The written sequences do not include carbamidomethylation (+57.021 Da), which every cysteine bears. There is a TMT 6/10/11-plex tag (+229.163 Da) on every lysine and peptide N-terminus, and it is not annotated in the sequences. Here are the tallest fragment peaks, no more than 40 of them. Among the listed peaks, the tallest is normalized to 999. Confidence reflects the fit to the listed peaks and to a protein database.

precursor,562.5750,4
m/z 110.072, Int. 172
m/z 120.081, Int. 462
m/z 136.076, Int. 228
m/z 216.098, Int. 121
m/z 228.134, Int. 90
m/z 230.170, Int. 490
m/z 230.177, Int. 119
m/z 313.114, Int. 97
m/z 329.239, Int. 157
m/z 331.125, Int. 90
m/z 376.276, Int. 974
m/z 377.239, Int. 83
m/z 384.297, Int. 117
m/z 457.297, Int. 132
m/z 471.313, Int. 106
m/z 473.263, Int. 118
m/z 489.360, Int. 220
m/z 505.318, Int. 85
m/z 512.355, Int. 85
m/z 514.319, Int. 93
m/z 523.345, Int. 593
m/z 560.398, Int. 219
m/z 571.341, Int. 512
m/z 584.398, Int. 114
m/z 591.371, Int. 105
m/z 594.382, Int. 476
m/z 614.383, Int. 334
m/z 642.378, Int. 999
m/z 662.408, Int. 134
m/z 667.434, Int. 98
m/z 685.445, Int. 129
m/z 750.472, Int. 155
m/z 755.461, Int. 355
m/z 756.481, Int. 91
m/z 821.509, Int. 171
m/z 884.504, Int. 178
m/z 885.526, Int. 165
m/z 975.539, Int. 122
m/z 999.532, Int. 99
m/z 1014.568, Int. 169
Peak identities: {"120.08": "imm(F)", "216.10": "int(SQ)", "228.13": "int(VAG)", "230.17": "whole tag", "313.11": "int(DSQ-H2O)", "329.24": "b1", "331.13": "int(DSQ)", "376.28": "y1", "457.30": "b2", "514.32": "b3", "523.35": "y2", "571.34": "b4", "594.38": "y3", "614.38": "a5", "642.38": "b5", "750.47": "y5", "755.46": "b6", "821.51": "y6", "884.50": "b7", "999.53": "b8"}
Top candidate: VQGGALEDSQLVAGVAFK
Confidence: secure
Mods: only the fixed ones
Molecular formula: C95[13C]8H169N23[15N]2O30
Calculated mass: 2246.2676 Da
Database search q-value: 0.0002
Species: Homo sapiens
Residues whose order the peaks leave open: S9-V12, G14-V15

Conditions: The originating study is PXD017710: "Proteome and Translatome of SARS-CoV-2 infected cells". The sample derives from Homo sapiens. The protease here was trypsin. Fragmentation: HCD; instrument: Q Exactive HF.